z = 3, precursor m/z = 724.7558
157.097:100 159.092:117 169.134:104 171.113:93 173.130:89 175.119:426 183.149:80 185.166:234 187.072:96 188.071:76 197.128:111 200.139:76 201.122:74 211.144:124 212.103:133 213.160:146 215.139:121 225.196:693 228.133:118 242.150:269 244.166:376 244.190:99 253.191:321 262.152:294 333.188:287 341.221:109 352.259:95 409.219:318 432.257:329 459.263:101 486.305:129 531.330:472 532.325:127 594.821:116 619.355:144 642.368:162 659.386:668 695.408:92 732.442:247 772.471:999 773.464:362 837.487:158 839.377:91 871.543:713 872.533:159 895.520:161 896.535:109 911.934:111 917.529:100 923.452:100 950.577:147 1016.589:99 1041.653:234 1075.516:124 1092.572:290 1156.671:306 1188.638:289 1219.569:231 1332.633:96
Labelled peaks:
mz,ion
175.119,y1
262.152,y2
333.188,y3
432.257,y4
531.330,y5
659.386,y6
772.471,y7
871.543,y8
1041.653,y10
1156.671,y11
201.122,b2
409.219,b4
619.355,b6
732.442,b7
917.529,b9
459.263,b9^2
1016.589,b10
1188.638,b12
594.821,b12^2
173.130,a2
157.097,int(GV)
171.113,int(GL)
183.149,int(PL-28)
185.166,int(LV-28)
200.139,int(QV-28)
211.144,int(PL)
213.160,int(LV)
228.133,int(QV)
242.150,int(IQ)
341.221,int(VLQ)
Best hit: SIHAPLIQGVDGLVLQVVASR
P(correct): 0.99
Chemical formula: C97H166N28O28
Calculated monoisotopic mass: 2171.2426 Da
Explained intensity: 61%
Bonds covered: 16 of 20
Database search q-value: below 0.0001
Species: Myxococcus xanthus

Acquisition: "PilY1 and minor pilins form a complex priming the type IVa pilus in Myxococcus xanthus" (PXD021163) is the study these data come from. Derived from Myxococcus xanthus DK 1622. Experimental condition: strain: DK1622 derivative. The enzyme used for digestion was trypsin. MS used: Q Exactive.